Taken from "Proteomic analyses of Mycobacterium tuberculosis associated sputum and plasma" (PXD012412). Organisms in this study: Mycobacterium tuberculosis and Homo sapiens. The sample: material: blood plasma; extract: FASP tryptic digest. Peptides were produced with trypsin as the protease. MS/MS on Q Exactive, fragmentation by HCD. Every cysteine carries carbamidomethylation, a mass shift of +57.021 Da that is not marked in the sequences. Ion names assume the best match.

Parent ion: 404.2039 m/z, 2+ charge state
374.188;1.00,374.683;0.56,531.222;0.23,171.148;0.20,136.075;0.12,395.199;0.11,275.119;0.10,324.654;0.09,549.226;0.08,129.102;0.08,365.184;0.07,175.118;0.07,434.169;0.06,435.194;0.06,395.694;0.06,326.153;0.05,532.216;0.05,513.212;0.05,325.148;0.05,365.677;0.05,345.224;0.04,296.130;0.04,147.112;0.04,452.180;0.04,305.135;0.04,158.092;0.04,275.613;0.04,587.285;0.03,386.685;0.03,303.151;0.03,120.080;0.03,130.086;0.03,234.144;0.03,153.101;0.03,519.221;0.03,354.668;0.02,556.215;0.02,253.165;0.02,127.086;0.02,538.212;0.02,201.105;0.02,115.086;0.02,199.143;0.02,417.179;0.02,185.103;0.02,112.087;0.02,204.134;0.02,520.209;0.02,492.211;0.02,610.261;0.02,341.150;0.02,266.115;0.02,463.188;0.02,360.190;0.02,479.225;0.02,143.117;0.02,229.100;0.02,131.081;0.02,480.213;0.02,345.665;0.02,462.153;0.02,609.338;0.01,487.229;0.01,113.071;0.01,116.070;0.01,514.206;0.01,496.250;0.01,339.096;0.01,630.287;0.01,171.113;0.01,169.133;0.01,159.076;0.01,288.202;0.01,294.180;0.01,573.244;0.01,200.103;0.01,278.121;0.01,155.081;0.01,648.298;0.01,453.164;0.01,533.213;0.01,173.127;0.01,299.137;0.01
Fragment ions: y1 175.118, y2 288.202, y3 345.224, y5^2 305.135, y6^2 354.668, b2 199.143, b4 463.188, b5 520.209, y1-17 158.092, y5-18^2 296.130, y6-18^2 345.665, a2 171.148, a5 492.211, precursor-18^2 395.199, precursor-17^2 395.694, Imm-R-17 112.087
Peptide matches: {"VVPEGIR + a calcium ion in place of two protons (+37.947 Da) (site open)": "50%"}